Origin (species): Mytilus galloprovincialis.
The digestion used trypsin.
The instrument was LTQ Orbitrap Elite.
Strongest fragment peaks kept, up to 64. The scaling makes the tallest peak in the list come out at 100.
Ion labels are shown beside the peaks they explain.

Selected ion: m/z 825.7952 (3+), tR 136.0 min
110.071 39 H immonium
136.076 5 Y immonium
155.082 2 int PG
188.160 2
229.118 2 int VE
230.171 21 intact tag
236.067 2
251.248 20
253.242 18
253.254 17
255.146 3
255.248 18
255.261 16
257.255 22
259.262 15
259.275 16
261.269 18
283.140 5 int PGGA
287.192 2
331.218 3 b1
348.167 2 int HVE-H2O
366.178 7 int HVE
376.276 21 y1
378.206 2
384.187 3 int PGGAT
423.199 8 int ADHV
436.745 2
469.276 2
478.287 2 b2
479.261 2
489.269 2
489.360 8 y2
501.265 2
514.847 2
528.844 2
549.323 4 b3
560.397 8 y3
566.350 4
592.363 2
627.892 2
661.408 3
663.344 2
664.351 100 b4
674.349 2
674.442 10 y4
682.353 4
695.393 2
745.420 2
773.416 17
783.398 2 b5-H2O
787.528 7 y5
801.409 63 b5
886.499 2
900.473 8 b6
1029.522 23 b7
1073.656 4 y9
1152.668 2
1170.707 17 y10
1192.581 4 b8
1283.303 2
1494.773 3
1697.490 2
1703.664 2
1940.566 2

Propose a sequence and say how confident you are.
[+229.1629]-TFADHVEYIPGGATLNAIK[+229.1629] - 99%
Probably co-isolated: [+229.1629]-GMAGAGVLAGFDK[+229.1629] [z=2] - b3 489.269, b6 674.349, y4 695.393, b7 773.416, b8 886.499